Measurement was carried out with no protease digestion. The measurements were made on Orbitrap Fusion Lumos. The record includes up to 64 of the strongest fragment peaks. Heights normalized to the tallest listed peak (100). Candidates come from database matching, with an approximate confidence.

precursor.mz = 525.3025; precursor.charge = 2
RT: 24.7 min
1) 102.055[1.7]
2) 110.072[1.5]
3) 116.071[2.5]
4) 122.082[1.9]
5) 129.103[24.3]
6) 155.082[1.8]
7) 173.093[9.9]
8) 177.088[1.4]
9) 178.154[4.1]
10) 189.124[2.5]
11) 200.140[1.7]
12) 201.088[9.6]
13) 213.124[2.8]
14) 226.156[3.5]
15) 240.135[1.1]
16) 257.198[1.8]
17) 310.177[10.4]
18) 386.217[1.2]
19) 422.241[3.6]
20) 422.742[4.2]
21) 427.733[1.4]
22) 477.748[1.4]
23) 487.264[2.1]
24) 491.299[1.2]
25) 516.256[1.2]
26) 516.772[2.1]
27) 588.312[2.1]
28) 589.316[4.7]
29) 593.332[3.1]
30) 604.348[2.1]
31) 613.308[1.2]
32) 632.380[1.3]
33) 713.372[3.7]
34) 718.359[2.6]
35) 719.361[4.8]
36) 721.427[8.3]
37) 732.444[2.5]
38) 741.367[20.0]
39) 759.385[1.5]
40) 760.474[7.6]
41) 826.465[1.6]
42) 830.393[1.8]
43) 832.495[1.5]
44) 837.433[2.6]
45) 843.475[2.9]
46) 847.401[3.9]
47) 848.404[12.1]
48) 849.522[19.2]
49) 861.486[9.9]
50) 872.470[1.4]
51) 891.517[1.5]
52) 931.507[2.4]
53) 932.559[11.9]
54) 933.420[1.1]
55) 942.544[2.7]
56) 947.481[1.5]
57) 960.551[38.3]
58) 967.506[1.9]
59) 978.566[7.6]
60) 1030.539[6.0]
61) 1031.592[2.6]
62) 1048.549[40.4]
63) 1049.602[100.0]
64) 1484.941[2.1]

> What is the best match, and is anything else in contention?
AEKKFKEVA
How sure: 99%
Other candidates: none close

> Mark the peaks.
102.055 is E immonium | 173.093 is a2+ | 189.124 is y2+ | 201.088 is b2+ | 422.241 is b7-H2O++ | 593.332 is y5+ | 604.348 is b5+ | 721.427 is y6+ | 732.444 is b6+ | 832.495 is y7-NH3+ | 843.475 is b7-H2O+ | 849.522 is y7+ | 861.486 is b7+ | 932.559 is a8+ | 942.544 is b8-H2O+ | 960.551 is b8+ | 978.566 is y8+ | 1049.602 is prec+

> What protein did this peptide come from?
DnaJ homolog subfamily B member 2 (DNAJB2, P25686), residues 42 to 50.

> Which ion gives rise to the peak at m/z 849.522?
At m/z 849.522: y7+, corresponding to the last 7 residues (KKFKEVA), charge 1+.

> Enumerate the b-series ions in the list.
b2, b5, b6, b7 and b8.

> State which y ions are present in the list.
y2, y5, y6, y7 and y8.